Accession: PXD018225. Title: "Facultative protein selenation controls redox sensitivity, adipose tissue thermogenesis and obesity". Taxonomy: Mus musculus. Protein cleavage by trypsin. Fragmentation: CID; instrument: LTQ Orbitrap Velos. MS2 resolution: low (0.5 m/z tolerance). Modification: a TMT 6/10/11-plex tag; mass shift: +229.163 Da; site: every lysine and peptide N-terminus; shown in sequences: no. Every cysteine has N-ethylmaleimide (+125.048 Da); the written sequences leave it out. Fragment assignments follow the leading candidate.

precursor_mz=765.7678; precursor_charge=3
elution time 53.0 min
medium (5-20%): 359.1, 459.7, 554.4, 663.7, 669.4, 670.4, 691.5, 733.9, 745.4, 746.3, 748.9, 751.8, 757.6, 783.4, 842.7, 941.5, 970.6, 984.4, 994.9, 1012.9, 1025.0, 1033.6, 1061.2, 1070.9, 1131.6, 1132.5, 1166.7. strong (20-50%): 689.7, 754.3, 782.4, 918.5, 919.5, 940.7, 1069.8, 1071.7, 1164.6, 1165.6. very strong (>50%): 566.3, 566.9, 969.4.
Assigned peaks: 554.4 (y6), 918.5 (y10), 459.7 (y10 2+), 1131.6 (y12 +GR), 566.3 (y12 2+), 842.7 (y18 2+), 940.7 (y20 2+ +PV), 969.4 (y21 2+ +G), 359.1 (b1 +E), 669.4 (b5), 782.4 (b6 +L), 1164.6 (b10), 689.7 (b12 2+ +GR), 984.4 (b19 2+), 1012.9 (b20 2+ +G), 1061.2 (b21 2+ +P), 757.6 (y16 2+ or b14-H2O 2+), 670.4 (b5 isotope), 783.4 (b6 isotope), 919.5 (y10 isotope), 1165.6 (b10 isotope)
Peptide candidates:
  EGPVGLPGIDGRPGPIGPAGPR, 0.99
PTMs: only the fixed ones
Cleavages seen: 11 of 21
Protein match: Collagen alpha-2(I) chain (Col1a2, Q01149)
Protein positions: 471-492
Protein's organism: Mus musculus
Residues whose order the peaks leave open: P3-V4, P7-D10, G11-R12, P13-I16, G17-A19